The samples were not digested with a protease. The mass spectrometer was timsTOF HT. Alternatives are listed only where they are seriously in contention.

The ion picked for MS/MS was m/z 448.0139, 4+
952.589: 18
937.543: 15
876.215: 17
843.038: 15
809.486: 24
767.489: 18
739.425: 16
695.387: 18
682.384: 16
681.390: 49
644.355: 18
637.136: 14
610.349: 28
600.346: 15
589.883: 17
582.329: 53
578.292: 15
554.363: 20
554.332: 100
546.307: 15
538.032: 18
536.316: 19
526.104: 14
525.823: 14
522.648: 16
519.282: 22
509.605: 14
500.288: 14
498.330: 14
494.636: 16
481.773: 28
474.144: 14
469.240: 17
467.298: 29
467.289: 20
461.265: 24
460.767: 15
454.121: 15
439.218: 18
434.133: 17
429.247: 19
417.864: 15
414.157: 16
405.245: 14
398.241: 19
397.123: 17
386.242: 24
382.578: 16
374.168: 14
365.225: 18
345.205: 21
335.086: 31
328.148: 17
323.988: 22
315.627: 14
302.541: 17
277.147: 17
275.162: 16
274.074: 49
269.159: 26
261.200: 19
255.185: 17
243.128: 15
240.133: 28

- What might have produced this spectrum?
  1. KIGPASQGLQKVLEALH (0.99)

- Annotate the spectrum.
  269.16 y2, 405.25 y7²⁺, 460.77 y8-NH3²⁺, 467.30 b5, 469.24 y4, 481.77 b10-H2O²⁺, 525.82 y9²⁺, 536.32 b6-H2O, 546.31 b11-NH3²⁺, 554.33 b6, 582.33 y5, 681.39 y6, 682.38 b7, 809.49 y7, 937.54 y8

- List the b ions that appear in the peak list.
  b5, b6 and b7.